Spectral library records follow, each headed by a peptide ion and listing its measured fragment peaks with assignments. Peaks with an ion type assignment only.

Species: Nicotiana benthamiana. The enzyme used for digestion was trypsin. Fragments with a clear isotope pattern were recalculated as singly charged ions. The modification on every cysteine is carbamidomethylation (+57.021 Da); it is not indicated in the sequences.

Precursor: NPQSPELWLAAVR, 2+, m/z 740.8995
- [101.071, 16.8] (imm. Q)
- [102.055, 28.3] (imm. E)
- [323.135, 8.2] (b3-17)
- [340.162, 10.8] (b3)
- [410.167, 8.3] (b4-17)
- [427.192, 7.9] (b4)
- [529.346, 11.0] (y5)
- [715.425, 18.7] (y6)
- [828.504, 8.7] (y7)
- [1054.605, 100.0] (y9)
- [1141.636, 56.2] (y10)
- [1269.702, 8.2] (y11)
- [1366.747, 13.1] (y12)
Est. probability: 99%

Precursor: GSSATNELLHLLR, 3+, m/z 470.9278
- [102.055, 4.4] (imm. E)
- [110.071, 17.2] (imm. H)
- [117.066, 29.7] (a2)
- [127.050, 4.3] (b2-18)
- [131.081, 21.0] (int. SA-28)
- [145.061, 30.1] (b2)
- [147.076, 5.2] (int. SS-28)
- [159.076, 13.3] (int. SA)
- [175.071, 3.8] (int. SS)
- [175.119, 19.5] (y1)
- [199.180, 10.5] (int. LL-28)
- [214.082, 23.1] (b3-18)
- [216.098, 10.8] (int. TN)
- [227.175, 13.9] (int. LL)
- [244.093, 7.2] (int. NE)
- [285.119, 4.3] (b4-18)
- [288.203, 13.9] (y2)
- [345.140, 10.8] (int. TNE)
- [357.175, 6.5] (int. NEL)
- [401.287, 27.9] (y3)
- [538.345, 81.9] (y4)
- [545.822, 6.0] (y9-18^2)
- [624.857, 5.2] (y11-18^2)
- [651.430, 63.0] (y5)
- [764.514, 42.1] (y6)
- [875.545, 10.9] (y7-18)
- [893.557, 30.0] (y7)
- [990.572, 7.0] (y8-17)
- [1007.599, 53.5] (y8)
- [1091.623, 11.4] (y9-17)
- [1108.646, 84.9] (y9)
- [1161.673, 16.5] (y10-18)
- [1179.684, 32.7] (y10)
- [1248.705, 100.0] (y11-18)
- [1266.713, 27.6] (y11)
Est. probability: 99%

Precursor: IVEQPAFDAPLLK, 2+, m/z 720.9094
- [101.071, 7.0] (imm. Q)
- [102.055, 5.4] (imm. E)
- [120.081, 16.6] (imm. F)
- [129.102, 11.7] (y1-18)
- [130.086, 4.7] (y1-17)
- [147.113, 11.1] (y1)
- [169.097, 4.7] (int. PA)
- [185.165, 36.5] (a2)
- [199.180, 3.9] (int. LL-28)
- [201.123, 5.0] (int. VE-28)
- [213.160, 28.5] (b2)
- [227.175, 3.9] (int. LL)
- [229.118, 5.3] (int. VE)
- [240.098, 9.4] (int. EQ-18)
- [258.108, 10.2] (int. EQ)
- [342.202, 10.1] (b3)
- [470.265, 3.8] (b4)
- [470.333, 15.9] (y4)
- [541.371, 10.6] (y5)
- [656.398, 7.0] (y6)
- [803.466, 7.8] (y7)
- [874.504, 6.4] (y8)
- [971.556, 100.0] (y9)
- [1081.606, 9.4] (y10-18)
- [1082.588, 7.9] (y10-17)
- [1099.615, 3.5] (y10)
- [1228.659, 14.5] (y11)
Est. probability: 99%